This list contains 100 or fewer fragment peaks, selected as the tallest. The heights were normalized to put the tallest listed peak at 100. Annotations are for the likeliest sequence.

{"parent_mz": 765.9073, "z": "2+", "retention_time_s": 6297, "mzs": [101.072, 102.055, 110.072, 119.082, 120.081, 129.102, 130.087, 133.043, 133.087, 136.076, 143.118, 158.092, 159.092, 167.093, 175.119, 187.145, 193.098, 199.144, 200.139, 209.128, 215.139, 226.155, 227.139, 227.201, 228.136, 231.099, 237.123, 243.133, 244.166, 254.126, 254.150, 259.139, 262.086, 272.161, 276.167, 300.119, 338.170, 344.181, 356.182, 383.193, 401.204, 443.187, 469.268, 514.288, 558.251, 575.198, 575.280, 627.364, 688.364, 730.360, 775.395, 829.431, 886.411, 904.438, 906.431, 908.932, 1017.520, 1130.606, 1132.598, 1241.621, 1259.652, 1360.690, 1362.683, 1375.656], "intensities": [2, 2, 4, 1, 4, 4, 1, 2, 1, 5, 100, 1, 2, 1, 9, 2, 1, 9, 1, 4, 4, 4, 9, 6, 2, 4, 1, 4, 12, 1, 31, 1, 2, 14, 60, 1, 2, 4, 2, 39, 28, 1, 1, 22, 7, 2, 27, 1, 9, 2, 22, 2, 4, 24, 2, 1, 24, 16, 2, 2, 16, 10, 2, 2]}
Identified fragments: 143.118 is a1+, 276.167 is y2+, 383.193 is b3-H2O+, 254.150 is b2-H2O+, 401.204 is b3+, 575.280 is y5+, 904.438 is y8+, 1017.520 is y9+, 775.395 is y7+, 514.288 is b4+, 1259.652 is y11+, 1130.606 is y10+, 272.161 is b2+, 244.166 is a2+, 1360.690 is y12+, 688.364 is y6+, 175.119 is y1+, 558.251 is y5-NH3+, 344.181 is internal TEL, 243.133 is internal EL, 231.099 is internal TE, 215.139 is internal EL-CO, 102.055 is imm. E, 259.139 is y2-NH3+, 158.092 is y1-NH3+, 300.119 is internal PSD
Rank 1: (+57.02)-ITELLESLPSDTR
ID confidence: 85%
Competing matches: nothing close
Monoisotopic mass: 1529.7937 Da; Precursor error: +4.1 ppm; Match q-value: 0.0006; From protein: Serpin family G member 1 (SERPING1, A0A8P0NZC4); Location: 402-414; Organism: Canis lupus

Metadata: The sample originates from Canis lupus familiaris. Protease used: trypsin. Spectrometer: Q Exactive.